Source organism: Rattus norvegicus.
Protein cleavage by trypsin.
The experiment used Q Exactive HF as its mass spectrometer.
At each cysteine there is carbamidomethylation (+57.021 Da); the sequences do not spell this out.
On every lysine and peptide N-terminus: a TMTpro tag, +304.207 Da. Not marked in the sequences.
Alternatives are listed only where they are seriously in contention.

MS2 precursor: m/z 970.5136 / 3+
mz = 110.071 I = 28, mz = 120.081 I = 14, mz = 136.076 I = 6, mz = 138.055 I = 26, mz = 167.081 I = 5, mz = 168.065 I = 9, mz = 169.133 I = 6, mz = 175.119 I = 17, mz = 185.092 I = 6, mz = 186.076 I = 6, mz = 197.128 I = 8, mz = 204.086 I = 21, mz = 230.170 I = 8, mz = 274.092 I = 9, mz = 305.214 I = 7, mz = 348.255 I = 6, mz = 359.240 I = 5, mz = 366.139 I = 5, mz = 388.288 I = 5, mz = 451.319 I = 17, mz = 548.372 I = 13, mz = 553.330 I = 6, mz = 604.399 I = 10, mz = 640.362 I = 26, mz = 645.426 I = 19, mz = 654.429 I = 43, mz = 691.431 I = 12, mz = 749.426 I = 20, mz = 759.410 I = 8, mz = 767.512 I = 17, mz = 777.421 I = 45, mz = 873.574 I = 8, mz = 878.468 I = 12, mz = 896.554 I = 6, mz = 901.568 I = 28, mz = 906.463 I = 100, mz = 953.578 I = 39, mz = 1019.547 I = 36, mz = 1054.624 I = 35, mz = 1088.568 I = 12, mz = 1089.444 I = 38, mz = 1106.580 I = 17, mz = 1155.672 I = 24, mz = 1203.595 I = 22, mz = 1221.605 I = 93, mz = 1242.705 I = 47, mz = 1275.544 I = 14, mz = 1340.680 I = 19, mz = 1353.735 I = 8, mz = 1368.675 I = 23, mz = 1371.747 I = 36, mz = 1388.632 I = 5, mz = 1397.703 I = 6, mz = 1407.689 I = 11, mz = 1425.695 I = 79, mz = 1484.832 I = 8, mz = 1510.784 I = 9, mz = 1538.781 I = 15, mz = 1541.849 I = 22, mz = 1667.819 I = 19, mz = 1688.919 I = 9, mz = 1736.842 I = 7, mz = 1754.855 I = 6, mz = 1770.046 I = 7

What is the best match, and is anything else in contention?
TFSHELSDFGLESTTGEIPVVAIR
Confidence in the match: almost certain, 99%
Runners-up: none close

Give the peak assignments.
  175.119 y1
  359.240 y3
  654.429 y6
  767.512 y7
  896.554 y8
  953.578 y9
  1054.624 y10
  1155.672 y11
  1242.705 y12
  1371.747 y13
  1484.832 y14
  1541.849 y15
  1688.919 y16
  553.330 b2
  640.362 b3
  777.421 b4
  906.463 b5
  1019.547 b6
  1106.580 b7
  1221.605 b8
  1368.675 b9
  1425.695 b10
  1538.781 b11
  1667.819 b12
  1754.855 b13
  1353.735 y13-H2O
  759.410 b4-H2O
  1088.568 b7-H2O
  1203.595 b8-H2O
  1407.689 b10-H2O
  1736.842 b13-H2O
  749.426 a4
  878.468 a5
  1340.680 a9
  1397.703 a10
  1510.784 a11
  169.133 int PV-CO
  197.128 int PV
  110.071 H immonium
  120.081 F immonium
  305.214 intact tag

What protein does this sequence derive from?
Protein disulfide-isomerase A3 (Pdia3, P11598), residues 306 to 329.

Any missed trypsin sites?
No missed sites.

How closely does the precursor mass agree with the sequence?
The mass error is +1.6 ppm, as the calculated m/z is 970.5120.

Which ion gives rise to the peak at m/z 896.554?
m/z 896.554 represents y8, namely the last 8 residues (EIPVVAIR), charge 1+.